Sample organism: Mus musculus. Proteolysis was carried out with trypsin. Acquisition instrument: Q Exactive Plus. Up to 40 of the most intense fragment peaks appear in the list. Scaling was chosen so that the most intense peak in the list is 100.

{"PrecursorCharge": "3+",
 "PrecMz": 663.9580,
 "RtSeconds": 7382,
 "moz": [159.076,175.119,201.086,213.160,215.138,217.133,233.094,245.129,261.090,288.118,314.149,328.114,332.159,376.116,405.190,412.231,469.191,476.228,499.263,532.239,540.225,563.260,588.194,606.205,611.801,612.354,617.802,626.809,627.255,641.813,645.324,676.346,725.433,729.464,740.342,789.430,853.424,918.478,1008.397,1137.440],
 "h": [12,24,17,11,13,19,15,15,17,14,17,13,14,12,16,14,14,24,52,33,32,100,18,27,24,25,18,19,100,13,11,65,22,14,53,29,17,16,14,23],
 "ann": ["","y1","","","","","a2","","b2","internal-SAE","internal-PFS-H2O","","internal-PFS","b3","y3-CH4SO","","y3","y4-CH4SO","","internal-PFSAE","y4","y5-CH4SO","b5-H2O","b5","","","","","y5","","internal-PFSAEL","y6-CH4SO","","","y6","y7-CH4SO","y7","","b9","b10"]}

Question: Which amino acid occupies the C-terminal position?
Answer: Arginine, written R.

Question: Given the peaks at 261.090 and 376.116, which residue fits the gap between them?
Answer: Gap: 115.026 | Match: aspartate (D) | Residue mass: 115.027

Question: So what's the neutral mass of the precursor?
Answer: In daltons, 1988.852, from (m/z − 1.00728) × 3.

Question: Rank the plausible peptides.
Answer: MEDTEPFSAELLSAM(+15.99)M(+15.99)R
Probability correct: 99%

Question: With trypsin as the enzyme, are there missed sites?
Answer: No site was missed.